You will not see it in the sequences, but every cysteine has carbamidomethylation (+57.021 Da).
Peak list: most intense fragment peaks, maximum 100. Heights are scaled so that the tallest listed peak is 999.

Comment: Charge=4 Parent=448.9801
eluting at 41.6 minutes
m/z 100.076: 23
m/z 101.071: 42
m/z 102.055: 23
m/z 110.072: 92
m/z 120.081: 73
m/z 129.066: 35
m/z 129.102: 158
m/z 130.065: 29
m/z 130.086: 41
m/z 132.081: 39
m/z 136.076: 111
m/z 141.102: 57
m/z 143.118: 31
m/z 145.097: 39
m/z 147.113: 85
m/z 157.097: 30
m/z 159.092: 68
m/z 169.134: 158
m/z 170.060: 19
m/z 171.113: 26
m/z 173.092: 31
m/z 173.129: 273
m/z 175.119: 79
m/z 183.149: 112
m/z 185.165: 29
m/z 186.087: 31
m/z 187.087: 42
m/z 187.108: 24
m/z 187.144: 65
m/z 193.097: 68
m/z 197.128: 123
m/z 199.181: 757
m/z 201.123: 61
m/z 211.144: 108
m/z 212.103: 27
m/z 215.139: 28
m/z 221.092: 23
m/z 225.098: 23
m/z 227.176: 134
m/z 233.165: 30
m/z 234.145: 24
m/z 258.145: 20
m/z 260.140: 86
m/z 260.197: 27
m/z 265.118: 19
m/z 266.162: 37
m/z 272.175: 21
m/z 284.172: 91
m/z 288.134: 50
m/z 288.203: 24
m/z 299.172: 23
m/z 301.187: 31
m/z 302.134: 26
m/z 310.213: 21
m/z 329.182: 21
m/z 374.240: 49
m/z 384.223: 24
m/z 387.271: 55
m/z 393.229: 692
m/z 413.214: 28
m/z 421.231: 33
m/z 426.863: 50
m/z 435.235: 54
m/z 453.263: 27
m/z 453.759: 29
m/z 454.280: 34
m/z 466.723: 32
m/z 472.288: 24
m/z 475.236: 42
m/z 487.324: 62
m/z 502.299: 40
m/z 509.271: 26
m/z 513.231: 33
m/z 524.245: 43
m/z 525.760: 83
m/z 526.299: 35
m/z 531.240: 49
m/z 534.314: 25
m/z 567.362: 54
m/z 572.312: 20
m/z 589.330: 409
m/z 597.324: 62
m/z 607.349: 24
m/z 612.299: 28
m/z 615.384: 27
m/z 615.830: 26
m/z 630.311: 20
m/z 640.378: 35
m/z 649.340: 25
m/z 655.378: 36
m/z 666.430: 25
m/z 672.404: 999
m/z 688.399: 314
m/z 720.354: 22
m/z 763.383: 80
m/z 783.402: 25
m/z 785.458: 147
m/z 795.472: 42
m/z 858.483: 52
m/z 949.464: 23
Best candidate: ATGVSDVITWNDIHHK
Match confidence: fairly confident
Molecular formula: C79H121N23O25; Monoisotopic mass: 1791.8904 Da; Error: +0.5 ppm; Bonds covered: 12 of 15; Measured neutral mass: 1791.891 Da
Peak annotations: y1 (147.113), y2 (284.172), y3 (421.231), y4 (534.314), y5 (649.340), y6 (763.383), y7 (949.464), y7^2 (475.236), y8^2 (525.760), b2 (173.092), b4 (329.182), b6 (531.240), b7 (630.311), y1-18 (129.102), y1-17 (130.086), y2-18 (266.162), y7-17^2 (466.723), b3-18 (212.103), b6-18 (513.231), b7-18 (612.299), a2 (145.097), a4 (301.187), immonium H (110.072), immonium W (159.092)

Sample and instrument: Sample organism: Mus musculus. Methanol-fixed infected cells (2 h post-infection) stained for GBP2 and T. gondii; AutoSTOMP 2-photon photo-biotinylation of target regions; urea/SDS lysis, streptavidin bead enrichment, SDS elution, trypsin digestion; label-free LC-MS/MS on Q Exactive HF. Recorded for this sample: strain: T. gondii ME49 expressing GFP and luciferase; material: bone marrow-derived dendritic cells; treatment: Toxoplasma gondii infection; time: 2 h post-infection. The proteins had been digested by trypsin. Acquisition details: instrument Q Exactive HF, fragmentation HCD.